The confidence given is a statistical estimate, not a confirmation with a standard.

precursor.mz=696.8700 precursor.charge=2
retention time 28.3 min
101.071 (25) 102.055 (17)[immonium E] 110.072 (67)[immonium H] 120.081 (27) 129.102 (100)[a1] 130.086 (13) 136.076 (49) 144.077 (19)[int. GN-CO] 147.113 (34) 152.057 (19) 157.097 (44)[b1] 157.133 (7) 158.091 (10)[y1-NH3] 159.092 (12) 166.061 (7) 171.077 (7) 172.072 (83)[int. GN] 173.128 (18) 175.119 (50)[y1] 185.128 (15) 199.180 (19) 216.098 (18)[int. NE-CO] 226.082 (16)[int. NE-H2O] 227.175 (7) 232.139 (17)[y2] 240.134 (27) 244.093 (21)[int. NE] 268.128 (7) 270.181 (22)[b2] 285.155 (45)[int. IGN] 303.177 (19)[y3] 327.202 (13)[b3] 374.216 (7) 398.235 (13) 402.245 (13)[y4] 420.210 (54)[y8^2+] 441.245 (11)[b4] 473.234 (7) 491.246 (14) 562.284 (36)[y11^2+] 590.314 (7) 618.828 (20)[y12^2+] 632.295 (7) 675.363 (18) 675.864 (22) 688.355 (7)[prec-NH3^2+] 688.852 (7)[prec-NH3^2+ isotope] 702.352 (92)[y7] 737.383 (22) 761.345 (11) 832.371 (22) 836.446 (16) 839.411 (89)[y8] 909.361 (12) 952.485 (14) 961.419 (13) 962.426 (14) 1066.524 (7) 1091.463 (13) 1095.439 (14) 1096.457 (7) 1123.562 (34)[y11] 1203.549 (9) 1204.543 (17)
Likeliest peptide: (carb)-LIGNIHGNEVAGR (high)
Cleavages seen: 10 of 12
Protein match: Carboxypeptidase Z (CPZ, Q66K79)
Location: 243-255
Taxon: Homo sapiens

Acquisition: Derived from Homo sapiens. Experimental condition: material: lung tissue; clinical group: lung squamous cell carcinoma tumor; method: label-free LC-MS/MS, Q Exactive, basic reversed-phase fractionation; fraction: bRPLC fraction 04. The protein sample was treated with trypsin for digestion. Which fragmentation method? HCD.